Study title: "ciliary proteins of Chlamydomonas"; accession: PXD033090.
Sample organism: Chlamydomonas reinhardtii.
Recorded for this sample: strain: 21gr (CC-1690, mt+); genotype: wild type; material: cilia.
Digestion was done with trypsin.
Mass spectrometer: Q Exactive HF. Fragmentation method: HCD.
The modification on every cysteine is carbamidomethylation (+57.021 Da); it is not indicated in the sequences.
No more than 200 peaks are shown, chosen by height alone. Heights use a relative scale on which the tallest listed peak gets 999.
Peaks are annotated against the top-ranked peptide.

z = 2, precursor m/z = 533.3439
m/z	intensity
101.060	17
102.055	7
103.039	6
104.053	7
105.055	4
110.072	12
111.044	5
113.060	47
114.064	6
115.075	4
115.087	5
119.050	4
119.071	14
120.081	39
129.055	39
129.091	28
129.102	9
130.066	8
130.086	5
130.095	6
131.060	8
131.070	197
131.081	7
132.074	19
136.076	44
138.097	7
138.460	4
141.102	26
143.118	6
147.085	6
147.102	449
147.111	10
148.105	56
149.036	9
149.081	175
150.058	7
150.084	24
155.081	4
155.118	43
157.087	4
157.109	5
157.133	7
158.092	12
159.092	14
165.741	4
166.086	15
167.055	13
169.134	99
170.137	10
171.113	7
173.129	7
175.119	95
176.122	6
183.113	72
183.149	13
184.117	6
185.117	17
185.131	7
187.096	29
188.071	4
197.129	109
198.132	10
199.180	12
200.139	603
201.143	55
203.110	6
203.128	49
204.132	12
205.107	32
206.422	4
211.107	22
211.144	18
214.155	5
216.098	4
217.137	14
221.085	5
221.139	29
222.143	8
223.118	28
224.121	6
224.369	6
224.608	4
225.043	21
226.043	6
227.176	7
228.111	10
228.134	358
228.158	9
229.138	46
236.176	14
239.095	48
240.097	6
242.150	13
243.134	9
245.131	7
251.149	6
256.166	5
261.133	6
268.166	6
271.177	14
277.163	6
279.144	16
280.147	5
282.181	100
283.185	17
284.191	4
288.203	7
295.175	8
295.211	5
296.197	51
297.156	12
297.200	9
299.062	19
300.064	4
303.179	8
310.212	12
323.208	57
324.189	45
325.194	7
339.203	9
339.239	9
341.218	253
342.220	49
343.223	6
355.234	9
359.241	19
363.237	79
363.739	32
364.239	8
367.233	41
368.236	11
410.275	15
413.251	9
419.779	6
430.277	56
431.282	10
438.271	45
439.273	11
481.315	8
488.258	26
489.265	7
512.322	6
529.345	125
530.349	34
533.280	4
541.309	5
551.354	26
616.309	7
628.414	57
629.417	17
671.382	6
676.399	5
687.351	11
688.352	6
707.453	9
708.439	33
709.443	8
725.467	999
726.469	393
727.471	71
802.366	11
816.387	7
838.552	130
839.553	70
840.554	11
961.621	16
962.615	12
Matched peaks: y1 +R at 175.12 | y2 +L at 288.20 | y3 +A at 359.24 | y4 +A at 430.28 | y5 +V at 529.35 | y6 +V at 628.41 | y7 +P at 725.47 | y7^2 at 363.24 | y8 +L at 838.55 | y8^2 at 419.78 | b2 +NL at 228.13 | b3 +L at 341.22 | b4 +P at 438.27 | y1-H2O at 157.11 | y1-NH3 at 158.09 | y2-NH3 at 271.18 | y4-NH3 at 413.25 | y5-NH3 at 512.32 | y7-NH3 at 708.44 | b2-NH3 at 211.11 | b3-H2O at 323.21 | b3-NH3 at 324.19 | a2 at 200.14 | a4 at 410.28 | VA-CO internal at 143.12 | PV-CO internal at 169.13 | VA internal at 171.11 | LP-CO internal at 183.15 | PV internal at 197.13 | LL-CO internal at 199.18 | LP internal at 211.14 | LL internal at 227.18 | VAA internal at 242.15 | AAL internal at 256.17 | PVV internal at 296.20 | LPV internal at 310.21 | VAAL internal at 355.23 | PVVA internal at 367.23 | PVVAAL internal at 551.35 | PV-CO internal+i at 170.14 | y1+i at 176.12 | PV internal+i at 198.13 | a2+i at 201.14 | b2+i at 229.14 | PVV internal+i at 297.20 | b3-NH3+i at 325.19 | b3+i at 342.22 | b3+2i at 343.22 | y7^2+i at 363.74 | y7^2+2i at 364.24 | PVVA internal+i at 368.24 | y4+i at 431.28 | b4+i at 439.27 | y5+i at 530.35 | y6+i at 629.42 | y7-NH3+i at 709.44 | y7+i at 726.47 | y7+2i at 727.47 | y8+i at 839.55 | y8+2i at 840.55
Best match: NLLPVVAALR
Assignment confidence: secure, 99%
Competing matches: none close
PTMs: none
Precursor error: +2.5 ppm
Backbone bonds with an ion: 8 of 9
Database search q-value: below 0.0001
Species: Chlamydomonas reinhardtii